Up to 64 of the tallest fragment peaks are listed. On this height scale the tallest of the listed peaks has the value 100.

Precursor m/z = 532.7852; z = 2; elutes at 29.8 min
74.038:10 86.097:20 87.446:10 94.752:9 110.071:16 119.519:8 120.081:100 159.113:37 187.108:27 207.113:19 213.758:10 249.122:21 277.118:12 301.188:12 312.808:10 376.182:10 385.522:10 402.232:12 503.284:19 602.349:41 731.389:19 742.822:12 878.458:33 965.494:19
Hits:
1. VSFEVTTGPK | 0.99
Mods: none
Chemical formula: C48H77N11O16
Bonds covered: 7 of 9
Measured neutral mass: 1063.556 Da
Order taken from the database: G8-K10
Fragment ions:
y3	301.19
y4	402.23
y5	503.28
y6	602.35
y7	731.39
y8	878.46
y9	965.49
b2	187.11
a2	159.11
int(FE-CO)	249.12
int(FE)	277.12
imm F	120.08

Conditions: The protein sample was treated with trypsin for digestion. The peptides were measured on Q Exactive.